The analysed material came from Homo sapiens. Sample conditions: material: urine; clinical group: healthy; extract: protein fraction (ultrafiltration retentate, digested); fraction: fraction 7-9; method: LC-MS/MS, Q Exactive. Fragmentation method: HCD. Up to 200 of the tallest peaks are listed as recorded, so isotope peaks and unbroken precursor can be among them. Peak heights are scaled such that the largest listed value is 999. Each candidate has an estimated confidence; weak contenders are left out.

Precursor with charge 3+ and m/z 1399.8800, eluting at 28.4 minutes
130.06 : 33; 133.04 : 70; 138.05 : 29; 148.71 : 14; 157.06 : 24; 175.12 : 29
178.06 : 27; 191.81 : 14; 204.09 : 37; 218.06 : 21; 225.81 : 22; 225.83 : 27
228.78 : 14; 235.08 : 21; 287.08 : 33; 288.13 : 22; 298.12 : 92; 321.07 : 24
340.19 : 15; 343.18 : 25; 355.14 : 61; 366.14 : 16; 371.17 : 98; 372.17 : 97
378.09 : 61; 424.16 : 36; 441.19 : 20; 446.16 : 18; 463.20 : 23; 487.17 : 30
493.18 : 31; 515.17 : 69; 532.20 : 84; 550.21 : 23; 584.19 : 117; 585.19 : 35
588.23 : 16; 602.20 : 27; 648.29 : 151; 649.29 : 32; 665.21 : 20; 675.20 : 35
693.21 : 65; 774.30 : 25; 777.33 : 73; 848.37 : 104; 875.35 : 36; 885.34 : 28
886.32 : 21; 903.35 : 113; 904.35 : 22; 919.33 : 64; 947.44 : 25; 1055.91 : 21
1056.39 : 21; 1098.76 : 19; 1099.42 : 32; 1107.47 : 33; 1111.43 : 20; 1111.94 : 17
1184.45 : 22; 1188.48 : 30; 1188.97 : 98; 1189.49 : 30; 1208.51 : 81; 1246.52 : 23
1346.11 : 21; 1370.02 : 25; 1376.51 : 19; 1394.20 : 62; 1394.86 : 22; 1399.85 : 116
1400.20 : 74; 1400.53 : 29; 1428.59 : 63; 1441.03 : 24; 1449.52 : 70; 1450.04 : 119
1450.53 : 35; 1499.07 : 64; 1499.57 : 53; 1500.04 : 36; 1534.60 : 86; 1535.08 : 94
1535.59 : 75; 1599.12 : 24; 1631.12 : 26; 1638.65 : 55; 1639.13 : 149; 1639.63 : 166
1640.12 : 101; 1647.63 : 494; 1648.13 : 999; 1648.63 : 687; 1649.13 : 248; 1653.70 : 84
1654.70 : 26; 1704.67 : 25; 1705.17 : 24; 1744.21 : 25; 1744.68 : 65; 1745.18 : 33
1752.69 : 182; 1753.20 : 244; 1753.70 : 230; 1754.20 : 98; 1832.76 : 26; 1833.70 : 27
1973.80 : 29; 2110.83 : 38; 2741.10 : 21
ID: EWGC(cam)C(cam)PIPEAVC(cam)C(cam)SDHQHC(cam)C(cam)PQGYTC(cam)VAEGQC(cam)QR with an M+1 precursor (prob. 0.90)
Calculated monoisotopic mass: 4195.6039 Da; Cleavages seen: 20 of 33; Protein: Progranulin (GRN, P28799); Organism: Homo sapiens; Order not fixed by the main ion series: E1-C4, P6-I7, C12-D15, H16-Q17, P21-Q22, G23-Y24, G30-Q31, C32-Q33
Peak labels:
| m/z | ion |
|---|---|
| 133.04 | Imm-C(cam) |
| 175.12 | y1 |
| 218.06 | int GC(cam) |
| 288.13 | a2 |
| 298.12 | b2-H2O |
| 321.07 | int C(cam)C(cam) |
| 340.19 | int IPE |
| 355.14 | b3-H2O |
| 371.17 | int C(cam)PI |
| 378.09 | int GC(cam)C(cam) |
| 463.20 | y3 |
| 515.17 | b4-H2O |
| 648.29 | y5 |
| 665.21 | a5 |
| 675.20 | b5-H2O |
| 693.21 | b5 |
| 777.33 | y6 |
| 848.37 | y7 |
| 875.35 | a7 |
| 885.34 | b7-H2O |
| 903.35 | b7 |
| 904.35 | b7 M+1 |
| 947.44 | y8 |
| 1055.91 | y17²⁺ |
| 1107.47 | y9 |
| 1111.43 | b9-H2O |
| 1188.48 | y19²⁺ |
| 1188.97 | y19²⁺ M+1 |
| 1208.51 | y10 |
| 1376.51 | b22-NH3²⁺ |
| 1428.59 | y12 |
| 1441.03 | y23-NH3²⁺ |
| 1449.52 | y23²⁺ |
| 1450.04 | y23²⁺ M+1 |
| 1450.53 | y23²⁺ M+2 |
| 1499.07 | y24²⁺ |
| 1499.57 | y24²⁺ M+1 |
| 1534.60 | y25²⁺ |
| 1599.12 | y26²⁺ |
| 1638.65 | y27-H2O²⁺ |
| 1639.13 | y27-NH3²⁺ |
| 1639.63 | y27-NH3²⁺ M+1 |
| 1640.12 | y27-NH3²⁺ M+2 |
| 1647.63 | y27²⁺ |
| 1648.13 | y27²⁺ M+1 |
| 1648.63 | y27²⁺ M+2 |
| 1649.13 | y27²⁺ M+3 |
| 1653.70 | y14 |
| 1654.70 | y14 M+1 |
| 1744.21 | y29-NH3²⁺ |
| 1752.69 | y29²⁺ |
| 1753.20 | y29²⁺ M+1 |
| 1753.70 | y29²⁺ M+2 |
| 1754.20 | y29²⁺ M+3 |
| 1832.76 | y30²⁺ |
| 1973.80 | y16 |
| 2110.83 | y17 |